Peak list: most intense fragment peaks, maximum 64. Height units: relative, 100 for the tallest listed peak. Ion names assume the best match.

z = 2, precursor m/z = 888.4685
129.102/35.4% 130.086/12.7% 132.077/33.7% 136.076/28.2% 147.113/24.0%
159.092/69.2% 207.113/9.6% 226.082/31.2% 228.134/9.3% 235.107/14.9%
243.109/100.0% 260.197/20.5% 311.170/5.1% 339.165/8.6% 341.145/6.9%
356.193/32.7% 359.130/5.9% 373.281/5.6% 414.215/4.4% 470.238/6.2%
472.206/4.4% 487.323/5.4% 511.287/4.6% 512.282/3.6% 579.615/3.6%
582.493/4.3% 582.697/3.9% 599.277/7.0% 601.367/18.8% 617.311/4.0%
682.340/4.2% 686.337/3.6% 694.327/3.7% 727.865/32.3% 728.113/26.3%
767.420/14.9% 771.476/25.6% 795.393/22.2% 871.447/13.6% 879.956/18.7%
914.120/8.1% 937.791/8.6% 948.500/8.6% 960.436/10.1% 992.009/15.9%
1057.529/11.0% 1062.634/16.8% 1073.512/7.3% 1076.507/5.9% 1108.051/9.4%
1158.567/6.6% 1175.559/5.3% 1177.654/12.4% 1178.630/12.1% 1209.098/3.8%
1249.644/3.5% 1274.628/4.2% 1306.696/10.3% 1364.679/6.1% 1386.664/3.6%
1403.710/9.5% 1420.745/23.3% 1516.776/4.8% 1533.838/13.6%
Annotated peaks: 129.102 is y1-H2O, 130.086 is y1-NH3, 136.076 is immonium Y, 147.113 is y1, 226.082 is b2-NH3, 228.134 is int. LN, 243.109 is b2, 260.197 is y2, 339.165 is b3-NH3, 356.193 is b3, 373.281 is y3, 470.238 is b4, 472.206 is int. LNED, 487.323 is y4, 599.277 is b5, 601.367 is y5, 767.420 is y13²⁺, 771.476 is y7, 879.956 is parent-NH3²⁺, 1062.634 is y9, 1076.507 is b9, 1175.559 is b10, 1177.654 is y10, 1306.696 is y11, 1403.710 is y12-NH3, 1420.745 is y12, 1516.776 is y13-NH3, 1533.838 is y13
ID: NQLNEDYKAVNNLLK 99%
Molecular formula: C77H126N22O26
Theoretical neutral mass: 1774.9214 Da
Error: +0.6 ppm
Bonds covered: 12 of 14
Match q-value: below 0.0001
Protein: Ubiquitin carboxyl-terminal hydrolase 48 (Usp48, Q3V0C5)
Species: Mus musculus

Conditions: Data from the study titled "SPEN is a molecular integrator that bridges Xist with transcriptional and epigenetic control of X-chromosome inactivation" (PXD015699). The biological source of the sample is Mus musculus. Sample conditions: material: nuclear extract; extract: GFP-trap immunoprecipitate. Protein cleavage by trypsin. MS instrument: Q Exactive HF-X | fragmentation: HCD.